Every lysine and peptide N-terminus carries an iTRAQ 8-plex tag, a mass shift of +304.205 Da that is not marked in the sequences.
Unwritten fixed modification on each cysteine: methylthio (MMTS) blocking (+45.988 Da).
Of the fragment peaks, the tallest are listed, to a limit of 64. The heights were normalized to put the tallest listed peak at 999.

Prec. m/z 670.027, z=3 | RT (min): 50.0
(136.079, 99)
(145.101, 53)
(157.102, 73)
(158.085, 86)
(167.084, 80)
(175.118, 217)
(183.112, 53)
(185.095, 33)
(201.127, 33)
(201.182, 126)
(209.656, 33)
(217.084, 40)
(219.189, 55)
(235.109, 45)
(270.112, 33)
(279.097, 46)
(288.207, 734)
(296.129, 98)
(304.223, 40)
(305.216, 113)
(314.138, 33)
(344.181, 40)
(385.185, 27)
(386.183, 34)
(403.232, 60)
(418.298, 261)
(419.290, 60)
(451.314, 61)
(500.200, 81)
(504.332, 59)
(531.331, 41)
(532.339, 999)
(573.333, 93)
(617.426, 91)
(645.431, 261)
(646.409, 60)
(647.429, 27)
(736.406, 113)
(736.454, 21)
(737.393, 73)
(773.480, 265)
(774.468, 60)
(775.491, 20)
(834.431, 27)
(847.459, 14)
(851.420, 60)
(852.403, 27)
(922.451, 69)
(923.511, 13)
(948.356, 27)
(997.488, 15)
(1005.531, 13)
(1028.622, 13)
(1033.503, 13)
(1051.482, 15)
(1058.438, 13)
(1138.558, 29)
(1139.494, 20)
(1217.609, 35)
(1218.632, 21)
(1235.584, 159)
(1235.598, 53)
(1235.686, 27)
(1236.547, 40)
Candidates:
* LNIQPSEADYAVDIR (prob. 99%)
Modified residues: only the fixed ones | Formula: C81[13C]7H142N23[15N]O29 | Monoisotopic mass: 2007.0580 Da | Share of listed intensity explained: 65% | Bond coverage: 12 of 14 | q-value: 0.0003 | From protein: UDP-glucose:glycoprotein glucosyltransferase 1 (UGGT1, Q9NYU2) | Position in protein: 440-454 | Protein's organism: Homo sapiens | Order not fixed by the main ion series: S6-E7, A11-V12
Labelled peaks: b2 (532.339); y2 (288.207); b4 (773.480); b3 (645.431); b1 (418.298); y1 (175.118); y11 (1235.584); y6 (736.406); y5 (573.333); a3 (617.426); internal PSEAD (500.200); y8 (922.451); y7 (851.420); y3 (403.232); internal DY (279.097); internal YA (235.109); internal SE (217.084); y10 (1138.558); y9-H2O (1033.503)

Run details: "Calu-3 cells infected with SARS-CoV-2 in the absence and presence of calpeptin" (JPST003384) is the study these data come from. The biological material was derived from Homo sapiens. Conditions of this sample: strain: Calu-3; material: cells. Proteolytic enzyme: trypsin. Which instrument? TripleTOF 5600.